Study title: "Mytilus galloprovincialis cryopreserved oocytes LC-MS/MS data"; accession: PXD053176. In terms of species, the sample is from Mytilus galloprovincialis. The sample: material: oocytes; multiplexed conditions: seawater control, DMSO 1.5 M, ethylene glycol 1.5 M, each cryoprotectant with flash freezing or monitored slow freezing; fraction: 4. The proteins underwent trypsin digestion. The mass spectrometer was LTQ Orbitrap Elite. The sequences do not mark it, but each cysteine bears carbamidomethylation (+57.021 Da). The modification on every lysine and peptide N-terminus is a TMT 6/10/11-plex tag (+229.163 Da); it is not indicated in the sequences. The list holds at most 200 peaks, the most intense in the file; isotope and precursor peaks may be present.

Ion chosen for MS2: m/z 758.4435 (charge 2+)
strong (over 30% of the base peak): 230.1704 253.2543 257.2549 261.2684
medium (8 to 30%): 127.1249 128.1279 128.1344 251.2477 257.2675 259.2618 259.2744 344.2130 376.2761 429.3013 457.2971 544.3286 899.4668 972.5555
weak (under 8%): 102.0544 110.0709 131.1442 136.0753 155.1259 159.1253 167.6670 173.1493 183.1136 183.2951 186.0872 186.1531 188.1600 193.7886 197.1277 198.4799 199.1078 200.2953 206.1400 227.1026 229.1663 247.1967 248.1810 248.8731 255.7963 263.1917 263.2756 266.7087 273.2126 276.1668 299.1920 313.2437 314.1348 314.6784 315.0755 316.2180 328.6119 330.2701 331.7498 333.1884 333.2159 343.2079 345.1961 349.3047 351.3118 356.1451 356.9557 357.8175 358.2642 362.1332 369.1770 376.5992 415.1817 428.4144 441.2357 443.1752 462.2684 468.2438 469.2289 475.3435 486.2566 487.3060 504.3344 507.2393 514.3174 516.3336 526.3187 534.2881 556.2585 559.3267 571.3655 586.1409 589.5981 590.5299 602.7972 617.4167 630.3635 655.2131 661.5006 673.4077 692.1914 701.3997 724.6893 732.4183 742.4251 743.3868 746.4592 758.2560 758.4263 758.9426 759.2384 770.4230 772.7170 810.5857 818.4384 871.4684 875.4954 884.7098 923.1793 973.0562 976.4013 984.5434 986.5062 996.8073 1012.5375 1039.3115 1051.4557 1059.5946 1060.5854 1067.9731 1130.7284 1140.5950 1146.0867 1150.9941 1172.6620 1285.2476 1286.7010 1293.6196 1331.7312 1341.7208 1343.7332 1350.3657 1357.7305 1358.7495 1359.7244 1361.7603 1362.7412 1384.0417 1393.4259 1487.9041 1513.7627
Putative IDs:
1. NLSPEELQK [99%]
Modified residues: only the fixed ones
Chemical formula: C61[13C]8H116N14[15N]2O21
Matched intensity: 39%
Backbone bonds with an ion: 8 of 8
Source protein: Eukaryotic translation initiation factor 3 subunit A (MGAL_10B047468, A0A8B6EYI6)
Position in protein: 309-317
Organism: Mytilus galloprovincialis
Neutral mass: 1514.872 Da
Residues the ladder does not order: none
What each peak is: 376.28 (y1 +K), 504.33 (y2 +Q), 617.42 (y3 +L), 746.46 (y4 +E), 875.50 (y5 +E), 972.56 (y6 +P), 1059.59 (y7 +S), 1172.66 (y8 +L), 344.21 (b1 +N), 457.30 (b2 +L), 544.33 (b3 +S), 770.42 (b5 +PE), 899.47 (b6 +E), 358.26 (y1-H2O), 487.31 (y2-NH3), 526.32 (b3-H2O), 316.22 (a1), 429.30 (a2), 516.33 (a3), 742.43 (a5), 871.47 (a6), 314.13 (int SPE), 356.15 (int PEE), 443.18 (int SPEE), 469.23 (int PEEL), 102.05 (imm E), 230.17 (intact tag), 127.12 (reporter), 128.13 (reporter), 128.13 (reporter), 131.14 (reporter)